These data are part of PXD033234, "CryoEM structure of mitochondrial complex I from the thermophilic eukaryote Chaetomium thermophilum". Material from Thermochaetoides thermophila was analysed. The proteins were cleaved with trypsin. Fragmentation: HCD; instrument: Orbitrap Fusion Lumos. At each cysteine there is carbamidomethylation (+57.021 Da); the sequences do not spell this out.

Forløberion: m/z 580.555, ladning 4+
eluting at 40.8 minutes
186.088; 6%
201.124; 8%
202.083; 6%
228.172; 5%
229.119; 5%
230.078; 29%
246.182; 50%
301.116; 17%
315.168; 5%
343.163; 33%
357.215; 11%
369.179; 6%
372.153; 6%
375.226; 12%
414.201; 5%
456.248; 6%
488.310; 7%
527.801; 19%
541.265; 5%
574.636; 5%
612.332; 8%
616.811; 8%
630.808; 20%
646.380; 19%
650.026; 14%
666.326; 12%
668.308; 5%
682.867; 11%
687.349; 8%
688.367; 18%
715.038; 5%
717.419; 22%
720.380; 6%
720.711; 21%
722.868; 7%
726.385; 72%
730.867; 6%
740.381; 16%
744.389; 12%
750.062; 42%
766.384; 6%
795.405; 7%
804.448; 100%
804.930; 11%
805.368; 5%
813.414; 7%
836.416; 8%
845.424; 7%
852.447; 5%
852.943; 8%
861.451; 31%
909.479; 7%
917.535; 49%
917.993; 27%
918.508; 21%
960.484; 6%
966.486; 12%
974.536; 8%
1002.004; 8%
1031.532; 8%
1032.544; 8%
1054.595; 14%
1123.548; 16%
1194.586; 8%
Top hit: AANDLLNKDFYHLSAGTIEVK
Confidence in the match: confident
Next best: none
Modifications: none | Chemical formula: C104H163N27O33 | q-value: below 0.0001 | Protein's organism: Chaetomium thermophilum
Fragment assignments: AN internal = 186.09 | LS internal = 201.12 | ND-CO internal = 202.08 | y2-H2O = 228.17 | DL internal = 229.12 | ND internal = 230.08 | y2 = 246.18 | AND internal = 301.12 | NDL internal = 343.16 | y3-H2O = 357.22 | b4 = 372.15 | y3 = 375.23 | ANDL internal = 414.20 | NDLL internal = 456.25 | y4 = 488.31 | y10++ = 527.80 | y15+++ = 574.64 | y16+++ = 612.33 | y6 = 646.38 | y17+++ = 650.03 | y12++ = 682.87 | y18+++ = 688.37 | y7 = 717.42 | y19+++ = 726.39 | y13++ = 740.38 | y20+++ = 750.06 | y8 = 804.45 | y15-H2O++ = 852.45 | y15-NH3++ = 852.94 | y15++ = 861.45 | y16-NH3++ = 909.48 | y9 = 917.54 | y16++ = 917.99 | y17++ = 974.54 | y10 = 1054.60